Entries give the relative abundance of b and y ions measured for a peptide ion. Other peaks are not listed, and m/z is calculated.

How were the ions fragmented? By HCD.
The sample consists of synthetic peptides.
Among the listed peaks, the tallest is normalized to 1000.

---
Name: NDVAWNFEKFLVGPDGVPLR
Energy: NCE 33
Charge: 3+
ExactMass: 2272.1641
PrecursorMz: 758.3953
peaks:
- [175.119, 96, "y1"]
- [230.077, 469, "b2"]
- [288.203, 10, "y2"]
- [329.146, 454, "b3"]
- [377.216, 248, "y7++"]
- [385.256, 378, "y3"]
- [400.183, 157, "b4"]
- [405.727, 72, "y8++"]
- [455.261, 10, "y9++"]
- [484.324, 34, "y4"]
- [541.346, 632, "y5"]
- [552.759, 11, "b9++"]
- [586.262, 43, "b5"]
- [649.385, 23, "y12++"]
- [656.373, 200, "y6"]
- [700.305, 30, "b6"]
- [753.425, 446, "y7"]
- [787.440, 25, "y14++"]
- [810.447, 1000, "y8"]
- [844.462, 57, "y15++"]
- [847.373, 49, "b7"]
- [895.431, 26, "b16++"]
- [909.515, 468, "y9"]
- [937.502, 59, "y16++"]
- [973.020, 84, "y17++"]
- [976.416, 51, "b8"]
- [1022.599, 176, "y10"]
- [1104.511, 52, "b9"]
- [1169.668, 153, "y11"]
- [1251.579, 109, "b10"]
- [1297.763, 47, "y12"]
- [1364.663, 42, "b11"]
- [1426.805, 29, "y13"]

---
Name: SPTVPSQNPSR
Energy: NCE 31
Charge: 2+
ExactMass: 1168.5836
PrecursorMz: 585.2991
peaks:
- [175.119, 12, "y1"]
- [185.092, 56, "b2"]
- [286.140, 104, "b3"]
- [359.204, 21, "y3"]
- [385.208, 42, "b4"]
- [393.199, 99, "y7++"]
- [442.733, 9, "y8++"]
- [473.247, 13, "y4"]
- [541.783, 16, "y10++"]
- [601.305, 14, "y5"]
- [688.337, 42, "y6"]
- [785.390, 1000, "y7"]
- [884.458, 66, "y8"]
- [985.506, 73, "y9"]
- [995.479, 3, "b10"]

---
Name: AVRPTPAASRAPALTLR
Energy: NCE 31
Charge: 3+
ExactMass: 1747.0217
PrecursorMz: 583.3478
peaks:
- [171.113, 105, "b2"]
- [175.119, 355, "y1"]
- [288.203, 15, "y2"]
- [327.214, 250, "b3"]
- [335.716, 105, "y6++"]
- [347.206, 18, "b7++"]
- [371.235, 26, "y7++"]
- [382.724, 24, "b8++"]
- [389.251, 16, "y3"]
- [426.240, 21, "b9++"]
- [449.285, 13, "y8++"]
- [502.335, 26, "y4"]
- [504.291, 247, "b10++"]
- [525.314, 62, "b5"]
- [539.809, 42, "b11++"]
- [573.372, 54, "y5"]
- [612.365, 123, "y12++"]
- [623.854, 96, "b13++"]
- [662.888, 29, "y13++"]
- [670.425, 309, "y6"]
- [680.396, 166, "b14++"]
- [693.404, 71, "b7"]
- [711.415, 1000, "y14++"]
- [730.920, 226, "b15++"]
- [741.462, 168, "y7"]
- [764.441, 80, "b8"]
- [787.462, 216, "b16++"]
- [851.473, 34, "b9"]

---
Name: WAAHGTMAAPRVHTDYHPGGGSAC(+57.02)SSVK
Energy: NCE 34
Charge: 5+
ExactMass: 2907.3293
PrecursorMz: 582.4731
peaks:
- [147.113, 404, "y1"]
- [246.181, 96, "y2"]
- [258.124, 50, "b2"]
- [262.124, 59, "b5++"]
- [290.642, 28, "y5++"]
- [329.161, 25, "b3"]
- [333.213, 83, "y3"]
- [420.245, 213, "y4"]
- [449.205, 31, "b9++"]
- [466.220, 49, "b4"]
- [503.735, 1000, "y11++"]
- [553.911, 118, "y16+++"]
- [572.264, 59, "y12++"]
- [580.276, 206, "y5"]
- [624.289, 82, "b6"]
- [651.313, 138, "y6"]
- [653.796, 134, "y13++"]
- [667.316, 45, "b18+++"]
- [671.318, 143, "y19+++"]
- [686.323, 49, "b19+++"]
- [705.331, 55, "b20+++"]
- [711.309, 68, "y14++"]
- [718.676, 87, "y21+++"]
- [724.338, 50, "b21+++"]
- [738.345, 82, "y7"]
- [753.348, 57, "b22+++"]
- [762.357, 86, "y22+++"]
- [795.367, 92, "y8"]
- [801.883, 89, "b15++"]
- [815.046, 89, "y24+++"]
- [830.363, 113, "y16++"]
- [830.371, 113, "b24+++"]
- [852.388, 207, "y9"]
- [909.409, 402, "y10"]
- [1006.462, 497, "y11"]
- [1006.474, 497, "y19++"]

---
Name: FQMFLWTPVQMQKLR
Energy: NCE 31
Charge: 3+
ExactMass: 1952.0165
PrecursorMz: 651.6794
peaks:
- [175.119, 66, "y1"]
- [276.134, 891, "b2"]
- [288.203, 47, "y2"]
- [402.231, 51, "y6++"]
- [407.175, 179, "b3"]
- [416.298, 34, "y3"]
- [451.766, 31, "y7++"]
- [500.292, 606, "y8++"]
- [544.357, 65, "y4"]
- [550.816, 367, "y9++"]
- [554.243, 20, "b4"]
- [643.856, 266, "y10++"]
- [667.327, 20, "b5"]
- [675.397, 125, "y5"]
- [700.398, 201, "y11++"]
- [773.932, 171, "y12++"]
- [803.456, 182, "y6"]
- [839.452, 259, "y13++"]
- [902.524, 83, "y7"]
- [954.454, 11, "b7"]
- [999.577, 1000, "y8"]
- [1100.625, 312, "y9"]
- [1286.704, 143, "y10"]
- [1399.788, 25, "y11"]

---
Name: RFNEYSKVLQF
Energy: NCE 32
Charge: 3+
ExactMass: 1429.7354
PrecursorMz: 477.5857
peaks:
- [166.086, 1000, "y1"]
- [304.177, 107, "b2"]
- [418.220, 347, "b3"]
- [512.764, 169, "b8++"]
- [547.262, 849, "b4"]
- [569.306, 120, "b9++"]
- [710.326, 266, "b5"]
- [721.424, 62, "y6"]
- [797.358, 240, "b6"]
- [925.453, 152, "b7"]

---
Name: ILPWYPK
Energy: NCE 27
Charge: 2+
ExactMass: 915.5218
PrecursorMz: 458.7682
peaks:
- [147.113, 42, "y1"]
- [227.175, 245, "b2"]
- [244.166, 142, "y2"]
- [345.684, 851, "y5++"]
- [402.226, 31, "y6++"]
- [407.229, 180, "y3"]
- [593.308, 80, "y4"]
- [690.361, 1000, "y5"]
- [803.445, 37, "y6"]

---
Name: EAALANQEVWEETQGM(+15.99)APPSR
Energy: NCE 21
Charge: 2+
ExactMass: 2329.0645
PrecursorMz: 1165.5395
peaks:
- [175.119, 45, "y1"]
- [272.124, 28, "b3"]
- [359.204, 58, "y3"]
- [385.208, 34, "b4"]
- [456.257, 1000, "y4"]
- [527.294, 239, "y5"]
- [570.288, 24, "b6"]
- [674.329, 41, "y6"]
- [698.347, 57, "b7"]
- [731.350, 290, "y7"]
- [827.389, 95, "b8"]
- [859.409, 107, "y8"]
- [926.458, 243, "b9"]
- [937.921, 50, "y16++"]
- [960.457, 184, "y9"]
- [973.439, 56, "y17++"]
- [1029.981, 68, "y18++"]
- [1065.500, 74, "y19++"]
- [1089.499, 175, "y10"]
- [1112.537, 127, "b10"]
- [1218.542, 243, "y11"]
- [1241.580, 87, "b11"]
- [1370.622, 62, "b12"]
- [1404.621, 398, "y12"]
- [1471.670, 35, "b13"]
- [1503.690, 121, "y13"]
- [1599.729, 78, "b14"]
- [1632.732, 74, "y14"]
- [1656.750, 19, "b15"]
- [1760.791, 42, "y15"]
- [1803.785, 89, "b16"]
- [1874.823, 281, "b17"]
- [1874.834, 281, "y16"]
- [1945.871, 34, "y17"]

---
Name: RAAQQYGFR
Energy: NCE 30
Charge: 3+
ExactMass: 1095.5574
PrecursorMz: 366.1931
peaks:
- [175.119, 674, "y1"]
- [214.124, 71, "b4++"]
- [228.146, 174, "b2"]
- [299.183, 736, "b3"]
- [322.187, 170, "y2"]
- [379.209, 1000, "y3"]
- [427.241, 515, "b4"]
- [542.272, 503, "y4"]
- [555.300, 297, "b5"]
- [670.331, 42, "y5"]

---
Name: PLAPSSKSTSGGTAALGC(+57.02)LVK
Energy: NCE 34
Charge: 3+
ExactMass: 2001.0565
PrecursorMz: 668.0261
peaks:
- [147.113, 147, "y1"]
- [211.144, 1000, "b2"]
- [246.181, 134, "y2"]
- [282.181, 524, "b3"]
- [345.204, 8, "y6++"]
- [359.265, 64, "y3"]
- [379.234, 17, "b4"]
- [435.240, 6, "b9++"]
- [466.266, 16, "b5"]
- [519.296, 64, "y4"]
- [553.298, 21, "b6"]
- [576.317, 318, "y5"]
- [586.301, 25, "b13++"]
- [621.820, 21, "b14++"]
- [657.338, 42, "b15++"]
- [681.393, 15, "b7"]
- [689.401, 208, "y6"]
- [725.390, 63, "y15++"]
- [760.439, 221, "y7"]
- [768.425, 13, "b8"]
- [768.906, 52, "y16++"]
- [812.422, 42, "y17++"]
- [831.476, 132, "y8"]
- [860.949, 317, "y18++"]
- [869.473, 11, "b9"]
- [878.949, 14, "b19++"]
- [896.467, 195, "y19++"]
- [932.523, 43, "y9"]
- [953.009, 33, "y20++"]
- [989.545, 54, "y10"]
- [1046.566, 126, "y11"]
- [1070.548, 10, "b12"]
- [1133.598, 109, "y12"]
- [1234.646, 87, "y13"]
- [1321.678, 156, "y14"]
- [1449.773, 12, "y15"]
- [1536.805, 13, "y16"]
- [1623.837, 15, "y17"]

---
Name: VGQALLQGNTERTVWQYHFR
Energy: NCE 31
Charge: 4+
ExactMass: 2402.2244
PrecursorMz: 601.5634
peaks:
- [157.097, 125, "b2"]
- [175.119, 63, "y1"]
- [230.127, 29, "y3++"]
- [285.156, 265, "b3"]
- [311.658, 32, "y4++"]
- [322.187, 63, "y2"]
- [356.193, 114, "b4"]
- [375.688, 7, "y5++"]
- [459.246, 105, "y3"]
- [468.727, 70, "y6++"]
- [469.277, 43, "b5"]
- [508.257, 8, "y11+++"]
- [546.271, 7, "y12+++"]
- [565.278, 113, "y13+++"]
- [607.964, 117, "y14+++"]
- [622.310, 175, "y4"]
- [645.659, 150, "y15+++"]
- [646.836, 39, "y9++"]
- [683.354, 47, "y16+++"]
- [707.033, 38, "y17+++"]
- [711.357, 52, "y10++"]
- [743.711, 49, "b19+++"]
- [750.368, 113, "y5"]
- [761.881, 92, "y11++"]
- [818.903, 125, "y12++"]
- [847.413, 1000, "y13++"]
- [911.443, 859, "y14++"]
- [936.448, 137, "y6"]
- [967.985, 472, "y15++"]
- [1024.527, 110, "y16++"]
- [1035.516, 7, "y7"]
- [1060.045, 118, "y17++"]
- [1136.564, 9, "y8"]

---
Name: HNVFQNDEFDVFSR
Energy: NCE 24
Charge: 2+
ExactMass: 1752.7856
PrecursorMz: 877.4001
peaks:
- [175.119, 70, "y1"]
- [252.109, 1000, "b2"]
- [262.151, 99, "y2"]
- [351.178, 661, "b3"]
- [409.219, 220, "y3"]
- [498.246, 257, "b4"]
- [508.288, 435, "y4"]
- [623.315, 96, "y5"]
- [626.305, 196, "b5"]
- [702.315, 104, "y11++"]
- [740.347, 70, "b6"]
- [770.383, 115, "y6"]
- [808.871, 157, "y13++"]
- [855.374, 185, "b7"]
- [899.426, 251, "y7"]
- [984.417, 79, "b8"]
- [1014.453, 117, "y8"]
- [1128.496, 314, "y9"]
- [1131.485, 42, "b9"]
- [1246.512, 203, "b10"]
- [1256.554, 313, "y10"]
- [1345.581, 82, "b11"]
- [1403.623, 696, "y11"]
- [1492.649, 34, "b12"]
- [1502.691, 522, "y12"]
- [1579.681, 26, "b13"]
- [1616.734, 227, "y13"]

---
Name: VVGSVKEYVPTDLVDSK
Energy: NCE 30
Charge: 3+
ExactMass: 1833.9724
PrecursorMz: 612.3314
peaks:
- [147.113, 98, "y1"]
- [199.144, 348, "b2"]
- [234.145, 316, "y2"]
- [256.166, 30, "b3"]
- [343.198, 52, "b4"]
- [349.172, 135, "y3"]
- [431.737, 41, "b8++"]
- [437.729, 888, "y8++"]
- [442.266, 27, "b5"]
- [448.240, 110, "y4"]
- [561.324, 123, "y5"]
- [570.361, 24, "b6"]
- [676.351, 203, "y6"]
- [697.364, 69, "y12++"]
- [699.404, 133, "b7"]
- [746.898, 17, "y13++"]
- [777.399, 218, "y7"]
- [790.414, 14, "y14++"]
- [801.425, 20, "b15++"]
- [818.925, 349, "y15++"]
- [862.467, 536, "b8"]
- [868.459, 88, "y16++"]
- [874.452, 1000, "y8"]
- [961.535, 267, "b9"]
- [973.520, 51, "y9"]
- [1136.583, 64, "y10"]
- [1265.626, 47, "y11"]

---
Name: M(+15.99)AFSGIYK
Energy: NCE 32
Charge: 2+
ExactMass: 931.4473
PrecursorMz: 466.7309
peaks:
- [147.113, 994, "y1"]
- [219.080, 437, "b2"]
- [310.176, 1000, "y2"]
- [366.148, 223, "b3"]
- [480.282, 318, "y4"]
- [567.314, 982, "y5"]
- [714.382, 993, "y6"]
- [785.419, 444, "y7"]